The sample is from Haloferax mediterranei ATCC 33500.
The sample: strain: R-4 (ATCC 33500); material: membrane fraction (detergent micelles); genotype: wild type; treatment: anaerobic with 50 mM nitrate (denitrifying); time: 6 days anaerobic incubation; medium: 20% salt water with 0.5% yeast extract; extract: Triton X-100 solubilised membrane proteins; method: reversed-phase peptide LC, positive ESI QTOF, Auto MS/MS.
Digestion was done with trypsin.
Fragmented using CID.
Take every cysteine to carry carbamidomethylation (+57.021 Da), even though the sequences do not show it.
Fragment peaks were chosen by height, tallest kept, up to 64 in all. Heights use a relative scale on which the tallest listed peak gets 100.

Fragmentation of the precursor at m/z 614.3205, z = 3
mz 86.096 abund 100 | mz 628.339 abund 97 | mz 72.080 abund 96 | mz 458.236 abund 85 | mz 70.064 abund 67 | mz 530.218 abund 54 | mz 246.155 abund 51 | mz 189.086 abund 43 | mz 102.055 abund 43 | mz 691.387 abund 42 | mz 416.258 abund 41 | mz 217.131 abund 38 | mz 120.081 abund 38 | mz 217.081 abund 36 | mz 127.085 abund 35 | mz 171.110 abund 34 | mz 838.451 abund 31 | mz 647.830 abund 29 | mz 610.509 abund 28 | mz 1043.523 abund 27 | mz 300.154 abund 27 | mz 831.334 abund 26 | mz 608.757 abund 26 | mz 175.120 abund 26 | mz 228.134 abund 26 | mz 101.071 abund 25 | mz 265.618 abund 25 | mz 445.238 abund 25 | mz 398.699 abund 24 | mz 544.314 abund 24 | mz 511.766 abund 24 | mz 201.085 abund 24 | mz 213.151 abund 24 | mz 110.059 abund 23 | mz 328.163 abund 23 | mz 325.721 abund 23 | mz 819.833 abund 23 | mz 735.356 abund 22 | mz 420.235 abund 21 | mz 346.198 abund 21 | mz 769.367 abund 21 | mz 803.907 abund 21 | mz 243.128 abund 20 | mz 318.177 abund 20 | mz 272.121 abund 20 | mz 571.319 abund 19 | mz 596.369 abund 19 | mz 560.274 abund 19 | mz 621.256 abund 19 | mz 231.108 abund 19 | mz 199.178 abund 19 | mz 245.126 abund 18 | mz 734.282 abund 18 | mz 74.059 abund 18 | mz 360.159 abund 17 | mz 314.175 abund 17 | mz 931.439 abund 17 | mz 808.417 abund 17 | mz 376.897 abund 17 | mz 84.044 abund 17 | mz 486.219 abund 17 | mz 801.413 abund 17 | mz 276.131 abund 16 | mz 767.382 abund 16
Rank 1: ATSEAVELLEAVGIPDAR
Reliability: 0.90
Other contenders: none found
Formula: C79H133N21O29 | Calculated monoisotopic mass: 1839.9578 Da | Precursor error: -9.8 ppm | Explained intensity: 38% | Protein match: Nickel import system ATP-binding protein NikD (oppD2, I3R0P3) | Measured neutral mass: 1839.940 Da | Stretches of unproven order: A1-A5, V6-E10, A11-V12, P15-D16
Fragment annotation:
- immonium P, 70.06
- immonium V, 72.08
- immonium T, 74.06
- immonium E-H2O, 84.04
- immonium L/I, 86.10
- immonium E, 102.06
- y1, 175.12
- internal AVG, 228.13
- y2, 246.16
- internal EAV, 300.15
- y4, 458.24
- y5, 571.32
- y6, 628.34
- y13^2, 691.39
- b10, 1043.52